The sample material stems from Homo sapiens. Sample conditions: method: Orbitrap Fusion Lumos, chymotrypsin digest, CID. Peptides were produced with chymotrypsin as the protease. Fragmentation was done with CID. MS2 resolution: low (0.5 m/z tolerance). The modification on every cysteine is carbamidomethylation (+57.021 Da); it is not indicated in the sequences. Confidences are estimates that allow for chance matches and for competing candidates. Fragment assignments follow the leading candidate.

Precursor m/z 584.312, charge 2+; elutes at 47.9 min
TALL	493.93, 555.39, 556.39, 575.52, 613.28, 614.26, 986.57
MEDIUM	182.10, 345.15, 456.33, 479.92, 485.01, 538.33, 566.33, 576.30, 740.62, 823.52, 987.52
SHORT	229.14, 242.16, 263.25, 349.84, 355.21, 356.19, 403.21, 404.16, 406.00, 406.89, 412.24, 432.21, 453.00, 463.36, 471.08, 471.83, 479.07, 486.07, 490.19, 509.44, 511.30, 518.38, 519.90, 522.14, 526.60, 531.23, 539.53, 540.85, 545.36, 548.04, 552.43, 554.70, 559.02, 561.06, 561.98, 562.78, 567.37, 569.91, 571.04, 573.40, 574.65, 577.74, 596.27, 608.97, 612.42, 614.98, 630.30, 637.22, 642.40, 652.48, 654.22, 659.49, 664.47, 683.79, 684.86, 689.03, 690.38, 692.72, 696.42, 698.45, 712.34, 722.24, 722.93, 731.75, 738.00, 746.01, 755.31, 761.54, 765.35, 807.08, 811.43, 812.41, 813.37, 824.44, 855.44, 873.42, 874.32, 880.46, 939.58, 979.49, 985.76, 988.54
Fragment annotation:
182.10  y1
345.15  y2
613.28  y5
712.34  y6
456.33  b4
555.39  b5
823.52  b8
986.57  b9
493.93  b9(2+)
538.33  b5-NH3
485.01  b9-H2O(2+)
575.52  prec-H2O(2+)
556.39  b5 isotope
614.26  y5 isotope
824.44  b8 isotope
987.52  b9 isotope
Assignment: VRVTVPGNYY
Confidence: 0.99
Lower-ranked matches: none
Molecular formula: C54H82N14O15
Bonds covered: 4 of 9
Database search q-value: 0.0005
Protein's organism: Homo sapiens
Neutral mass: 1166.609 Da
Order taken from the database: V1-T4, P6-N8